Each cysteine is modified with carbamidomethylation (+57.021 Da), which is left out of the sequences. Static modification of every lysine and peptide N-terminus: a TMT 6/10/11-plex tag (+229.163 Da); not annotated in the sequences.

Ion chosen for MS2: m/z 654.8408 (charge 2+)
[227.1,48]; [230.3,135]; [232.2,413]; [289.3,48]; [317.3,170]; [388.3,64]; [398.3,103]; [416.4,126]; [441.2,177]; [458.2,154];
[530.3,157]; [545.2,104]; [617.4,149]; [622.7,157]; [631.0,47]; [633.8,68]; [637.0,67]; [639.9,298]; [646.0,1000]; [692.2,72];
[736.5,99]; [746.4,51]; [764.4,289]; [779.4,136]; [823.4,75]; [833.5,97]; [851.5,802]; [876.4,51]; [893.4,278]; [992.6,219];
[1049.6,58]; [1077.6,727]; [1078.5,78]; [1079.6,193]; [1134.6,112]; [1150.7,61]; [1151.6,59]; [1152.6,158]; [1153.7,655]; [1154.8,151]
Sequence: SVNSFSPEGR, confident, 99%
Share of listed intensity explained: 73%; Bond coverage: 8 of 9; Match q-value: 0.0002; Protein's organism: Paratrimastix pyriformis
Assignments:
[227.1,48] <?>; [230.3,135] <?>; [232.2,413] <y_2+>; [289.3,48] <a_1+>; [317.3,170] <b_1+>; [388.3,64] <a_2+>; [398.3,103] <b_2-H2O+>; [416.4,126] <b_2+>; [441.2,177] <y_4-NH3+>; [458.2,154] <y_4+>;
[530.3,157] <b_3+>; [545.2,104] <y_5+>; [617.4,149] <b_4+>; [622.7,157] <?>; [631.0,47] <?>; [633.8,68] <?>; [637.0,67] <?>; [639.9,298] <?>; [646.0,1000] <p-H2O++>; [692.2,72] <y_6+>;
[736.5,99] <a_5+>; [746.4,51] <b_5-H2O+>; [764.4,289] <b_5+>; [779.4,136] <y_7+>; [823.4,75] <a_6+>; [833.5,97] <b_6-H2O+>; [851.5,802] <b_6+>; [876.4,51] <y_8-NH3+>; [893.4,278] <y_8+>; [992.6,219] <y_9+>;
[1049.6,58] <a_8+>; [1077.6,727] <b_8+>; [1078.5,78] <b_8+ iso1>; [1079.6,193] <?>; [1134.6,112] <b_9+>; [1150.7,61] <?>; [1151.6,59] <?>; [1152.6,158] <?>; [1153.7,655] <?>; [1154.8,151] <?>

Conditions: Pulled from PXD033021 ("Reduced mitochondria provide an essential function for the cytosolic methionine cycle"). The sample was sourced from Paratrimastix pyriformis. Protease used: trypsin. The instrument was Orbitrap Fusion, and the fragmentation method was CID. MS2 resolution: low (0.5 m/z tolerance).